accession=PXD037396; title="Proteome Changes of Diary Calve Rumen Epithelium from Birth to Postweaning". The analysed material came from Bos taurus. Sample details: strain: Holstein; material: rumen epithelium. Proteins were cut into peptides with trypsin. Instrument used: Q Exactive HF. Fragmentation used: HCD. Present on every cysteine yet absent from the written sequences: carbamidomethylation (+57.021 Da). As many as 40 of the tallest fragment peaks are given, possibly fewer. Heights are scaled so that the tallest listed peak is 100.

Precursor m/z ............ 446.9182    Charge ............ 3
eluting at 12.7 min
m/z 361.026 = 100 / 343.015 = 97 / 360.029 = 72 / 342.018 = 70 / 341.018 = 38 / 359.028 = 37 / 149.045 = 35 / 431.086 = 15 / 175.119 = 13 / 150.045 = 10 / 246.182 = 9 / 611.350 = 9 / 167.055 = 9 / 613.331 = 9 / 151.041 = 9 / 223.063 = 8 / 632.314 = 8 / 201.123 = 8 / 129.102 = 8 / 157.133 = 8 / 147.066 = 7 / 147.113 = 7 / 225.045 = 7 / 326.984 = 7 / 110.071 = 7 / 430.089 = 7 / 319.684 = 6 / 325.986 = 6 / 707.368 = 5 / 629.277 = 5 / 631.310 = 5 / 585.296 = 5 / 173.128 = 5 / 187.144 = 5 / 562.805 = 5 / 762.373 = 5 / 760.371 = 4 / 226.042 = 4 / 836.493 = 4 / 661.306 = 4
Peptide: LTSNSPKPEPLR
Reliability: high, 90%
Modifications: none
Mass error: +1.8 ppm
Explained intensity: 6%
Backbone bonds with an ion: 5 of 11
Taxon: Bos taurus
Assignments: 175.119 y1 | 611.350 y5 | 613.331 y11 2+ | 187.144 a2 | 562.805 y10 2+ | 836.493 y7